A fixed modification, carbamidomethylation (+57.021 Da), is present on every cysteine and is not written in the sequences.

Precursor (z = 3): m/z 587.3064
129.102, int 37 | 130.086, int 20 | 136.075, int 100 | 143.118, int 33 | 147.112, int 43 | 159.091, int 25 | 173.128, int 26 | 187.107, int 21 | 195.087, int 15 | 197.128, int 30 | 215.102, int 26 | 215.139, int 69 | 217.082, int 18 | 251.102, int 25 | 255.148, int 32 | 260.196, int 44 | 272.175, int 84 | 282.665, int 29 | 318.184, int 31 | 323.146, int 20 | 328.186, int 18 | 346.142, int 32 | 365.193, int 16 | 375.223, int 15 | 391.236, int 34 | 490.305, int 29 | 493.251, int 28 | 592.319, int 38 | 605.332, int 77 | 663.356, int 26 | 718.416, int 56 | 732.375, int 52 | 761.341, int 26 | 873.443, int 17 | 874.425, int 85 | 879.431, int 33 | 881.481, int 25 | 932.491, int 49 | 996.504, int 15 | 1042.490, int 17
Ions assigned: 147.112: y_1+ +K, 260.196: y_2+ +L, 391.236: y_3+ +M, 490.305: y_4+ +V, 605.332: y_5+ +D, 718.416: y_6+ +I, 881.481: y_7+ +Y, 996.504: y_8+ +D, 365.193: b_4+, 493.251: b_5+ +Q, 592.319: b_6+ +V, 663.356: b_7+ +A, 879.431: b_9+ +TD, 1042.490: b_10+ +Y, 129.102: y_1-H2O+, 130.086: y_1-NH3+, 143.118: a_2+, 187.107: int. DV-CO, 195.087: int. GH, 215.102: int. DV, 217.082: int. TD, 323.146: int. GHQ, 328.186: int. IDV, 346.142: int. DVM, 136.075: Imm-Y
Candidates: {"GLGHQVATDYIDVMLK": "confident"}
Precursor error: -0.0 ppm; Bonds covered: 12 of 15; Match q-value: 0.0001; From protein: tRNA-splicing ligase RtcB (rtcB, B5Y888); Taxon: Coprothermobacter proteolyticus; Observed mass: 1758.897 Da; Residues whose order the peaks leave open: G1-H4

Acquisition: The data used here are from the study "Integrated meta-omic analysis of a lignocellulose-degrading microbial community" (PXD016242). Recorded for this sample: organism: SEM1b microbial consortium (Ruminiclostridium thermocellum, Coprothermobacter proteolyticus, Methanothermobacter thermautotrophicus and others); material: cells from culture; medium: spruce cellulose medium; time: 18 h. The sample was digested using trypsin. Peptides were fragmented with HCD and the spectra were recorded on Q Exactive.